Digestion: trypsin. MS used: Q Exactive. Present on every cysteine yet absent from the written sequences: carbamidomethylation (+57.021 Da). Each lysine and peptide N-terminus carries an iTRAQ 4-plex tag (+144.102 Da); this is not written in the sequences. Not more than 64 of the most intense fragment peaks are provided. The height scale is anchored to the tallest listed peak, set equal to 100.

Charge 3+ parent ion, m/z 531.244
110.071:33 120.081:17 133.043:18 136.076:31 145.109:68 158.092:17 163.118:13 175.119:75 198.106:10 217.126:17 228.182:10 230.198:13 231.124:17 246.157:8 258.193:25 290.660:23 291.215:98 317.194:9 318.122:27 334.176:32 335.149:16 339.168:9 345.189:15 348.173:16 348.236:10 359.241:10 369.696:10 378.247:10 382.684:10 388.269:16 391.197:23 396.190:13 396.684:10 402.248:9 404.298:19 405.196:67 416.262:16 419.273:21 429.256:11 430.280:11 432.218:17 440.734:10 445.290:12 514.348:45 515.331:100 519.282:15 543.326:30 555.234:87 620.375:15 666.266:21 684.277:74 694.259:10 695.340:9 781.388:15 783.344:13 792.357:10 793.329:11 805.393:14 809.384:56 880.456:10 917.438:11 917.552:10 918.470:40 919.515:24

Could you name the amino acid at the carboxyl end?
Arginine, R.

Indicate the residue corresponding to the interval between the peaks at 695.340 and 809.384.
The separation is 114.044, consistent with asparagine (N) at residue mass 114.043.

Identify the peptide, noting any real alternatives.
RCFSNVEGYCR - confident

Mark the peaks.
Imm-F (120.081) | Imm-C(cam) (133.043) | Imm-Y (136.076) | intact tag (145.109) | y1-17 (158.092) | y1 (175.119) | b2^2 (231.124) | y2-17 (318.122) | y2 (335.149) | b4-18^2 (339.168) | b4^2 (348.173) | b5-18^2 (396.190) | b5-17^2 (396.684) | b5^2 (405.196) | y4 (555.234) | y5-18 (666.266) | y5 (684.277) | b4 (695.340) | a5 (781.388) | y6 (783.344) | b5-17 (792.357) | b5 (809.384)

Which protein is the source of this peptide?
Beta-defensin 20 (Defb20, Q30KP3), residues 23 to 33.

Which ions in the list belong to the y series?
y1, y2, y4, y5 and y6.

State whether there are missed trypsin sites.
1 left uncut: after R1.